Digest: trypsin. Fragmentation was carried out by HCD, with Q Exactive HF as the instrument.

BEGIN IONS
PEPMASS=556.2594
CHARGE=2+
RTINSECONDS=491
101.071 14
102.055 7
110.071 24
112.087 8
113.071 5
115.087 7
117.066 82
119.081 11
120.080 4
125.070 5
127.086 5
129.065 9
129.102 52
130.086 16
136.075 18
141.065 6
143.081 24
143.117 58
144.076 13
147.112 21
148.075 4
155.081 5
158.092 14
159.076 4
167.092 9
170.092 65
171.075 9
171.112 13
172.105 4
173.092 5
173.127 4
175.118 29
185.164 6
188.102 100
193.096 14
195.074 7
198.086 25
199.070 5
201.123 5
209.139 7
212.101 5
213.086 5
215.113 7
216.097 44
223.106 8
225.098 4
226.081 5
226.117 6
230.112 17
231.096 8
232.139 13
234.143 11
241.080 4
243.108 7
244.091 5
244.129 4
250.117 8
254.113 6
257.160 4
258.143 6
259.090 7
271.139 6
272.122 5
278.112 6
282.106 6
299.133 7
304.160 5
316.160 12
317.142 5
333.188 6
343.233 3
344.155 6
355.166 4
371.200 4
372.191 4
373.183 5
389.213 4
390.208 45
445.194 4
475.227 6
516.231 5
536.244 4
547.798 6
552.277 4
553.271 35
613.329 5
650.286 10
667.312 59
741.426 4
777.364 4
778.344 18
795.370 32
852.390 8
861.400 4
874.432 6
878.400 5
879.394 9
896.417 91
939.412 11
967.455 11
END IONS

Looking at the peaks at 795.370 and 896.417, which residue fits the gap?
Gap: 101.047 | Match: threonine (T) | Residue mass: 101.048

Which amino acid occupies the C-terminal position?
It is arginine (R).

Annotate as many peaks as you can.
175.12 is y1 +R, 232.14 is y2 +G, 333.19 is y3 +T, 390.21 is y4 +G, 553.27 is y5 +Y, 667.31 is y6 +N, 795.37 is y7 +Q, 896.42 is y8 +T, 967.46 is y9 +A, 216.10 is b2 +(+57.02)-SA, 317.14 is b3 +T, 158.09 is y1-NH3, 215.11 is y2-NH3, 316.16 is y3-NH3, 373.18 is y4-NH3, 536.24 is y5-NH3, 650.29 is y6-NH3, 777.36 is y7-H2O, 778.34 is y7-NH3, 878.40 is y8-H2O, 879.39 is y8-NH3, 475.23 is y9-H2O^2+, 198.09 is b2-H2O, 299.13 is b3-H2O, 117.07 is a1, 188.10 is a2, 141.07 is int. GT-H2O, 155.08 is int. AT-H2O, 159.08 is int. GT, 173.09 is int. AT, 212.10 is int. TQ-H2O, 230.11 is int. TQ, 243.11 is int. QN, 250.12 is int. NY-CO, 278.11 is int. NY, 344.16 is int. TQN, 101.07 is imm Q, 112.09 is imm R-NH3, 136.08 is imm Y

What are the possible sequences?
(+57.02)-SATQNYGTGR
Posterior probability: 85%
Not ruled out: anything else [15%]

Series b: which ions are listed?
b2 and b3.

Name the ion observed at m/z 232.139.
Peak at m/z 232.139, assigned y2: the last 2 residues (GR), charge 1+.

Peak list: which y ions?
y1, y2, y3, y4, y5, y6, y7, y8 and y9.

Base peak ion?
Ion: a2. m/z: 188.102. Corresponds to the first 2 residues (SA), charge 1+, minus CO.